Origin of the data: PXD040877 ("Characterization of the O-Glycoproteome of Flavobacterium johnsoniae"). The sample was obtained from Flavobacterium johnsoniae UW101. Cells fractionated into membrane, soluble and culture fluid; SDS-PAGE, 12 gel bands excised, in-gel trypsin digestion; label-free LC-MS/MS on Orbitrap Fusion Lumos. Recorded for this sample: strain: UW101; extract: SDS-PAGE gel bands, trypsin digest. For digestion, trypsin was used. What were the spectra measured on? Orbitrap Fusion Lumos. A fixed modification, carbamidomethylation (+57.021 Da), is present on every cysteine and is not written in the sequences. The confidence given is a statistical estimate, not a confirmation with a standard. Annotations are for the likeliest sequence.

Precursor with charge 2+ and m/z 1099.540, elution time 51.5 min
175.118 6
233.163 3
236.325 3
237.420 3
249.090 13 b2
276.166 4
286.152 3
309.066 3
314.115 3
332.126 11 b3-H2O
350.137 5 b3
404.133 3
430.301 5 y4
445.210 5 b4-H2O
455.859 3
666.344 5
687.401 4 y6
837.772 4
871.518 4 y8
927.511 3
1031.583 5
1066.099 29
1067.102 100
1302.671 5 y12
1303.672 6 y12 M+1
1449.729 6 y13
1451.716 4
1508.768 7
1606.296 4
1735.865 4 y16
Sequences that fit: {"M[Oxidation]TTIASQFGMNEALEQLGIK": 0.90}
Mods: oxidation on M1
Share of listed intensity explained: 26%
Bonds covered: 8 of 19
Source protein: aldehyde dehydrogenase (NAD(+)) (Fjoh_1225, A5FKL2)